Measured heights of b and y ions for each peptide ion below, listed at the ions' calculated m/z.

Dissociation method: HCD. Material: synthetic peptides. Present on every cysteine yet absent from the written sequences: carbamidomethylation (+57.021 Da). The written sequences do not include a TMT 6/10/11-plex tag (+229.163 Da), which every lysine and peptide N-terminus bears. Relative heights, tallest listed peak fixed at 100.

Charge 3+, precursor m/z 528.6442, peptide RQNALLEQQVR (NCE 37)
175.119 80 y1
193.639 9 b1^2
257.669 6 b2^2
274.187 12 y2
314.690 25 b3^2
350.209 39 b4^2
386.271 7 b1
386.719 3 y6^2
402.246 16 y3
406.751 47 b5^2
463.293 48 b6^2
514.330 14 b2
527.814 89 b7^2
530.305 63 y4
591.843 69 b8^2
628.373 5 b3
655.873 73 b9^2
659.347 96 y5
699.410 9 b4
705.407 19 b10^2
772.431 100 y6
812.494 11 b5
885.515 36 y7
925.578 4 b6
956.552 12 y8
1054.621 7 b7
1070.595 7 y9
1182.679 5 b8
1198.654 5 y10
1310.738 2 b9

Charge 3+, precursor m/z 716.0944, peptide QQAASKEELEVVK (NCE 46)
358.229 91 b1
376.276 100 y1
475.344 50 y2
486.287 76 b2
536.829 8 b6^2
557.324 52 b3
574.413 27 y3
601.351 19 b7^2
628.362 45 b4
665.872 44 b8^2
703.455 7 y4
715.394 28 b5
722.414 16 b9^2
786.935 26 b10^2
816.539 10 y5
830.998 2 y11^2
836.470 2 b11^2
1074.624 6 y7
1330.737 3 b8

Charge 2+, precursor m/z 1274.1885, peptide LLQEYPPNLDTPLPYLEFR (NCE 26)
175.119 5 y1
322.187 14 y2
343.254 14 b1
451.230 5 y3
456.338 19 b2
564.314 3 y4
584.397 15 b3
713.440 44 b4
824.430 14 y6
836.441 10 y14^2
876.503 100 b5
973.556 7 b6
1034.567 9 y8
1135.615 41 y9
1184.651 2 b8
1250.642 4 y10
1297.735 2 b9
1412.762 18 b10
1513.810 2 b11
1574.821 2 y13
1671.874 13 y14
1723.947 2 b13

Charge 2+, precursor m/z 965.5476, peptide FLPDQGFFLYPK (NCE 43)
376.276 23 y1
377.239 100 b1
473.328 74 y2
490.323 39 b2
636.392 9 y3
702.402 14 b4
749.476 2 y4
830.461 3 b5
887.482 7 b6
896.544 1 y5
1034.551 6 b7
1181.619 4 b8
1294.703 1 b9

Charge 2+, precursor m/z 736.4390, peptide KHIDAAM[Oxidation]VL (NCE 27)
231.170 2 y2
378.206 4 y3
476.803 43 b4^2
512.321 10 b5^2
520.280 1 y5
547.840 22 b6^2
587.428 5 b1
621.357 83 b7^2
635.307 2 y6
670.892 100 b8^2
724.487 2 b2
837.571 3 b3
885.450 3 y8
952.598 5 b4
1023.635 2 b5
1094.672 4 b6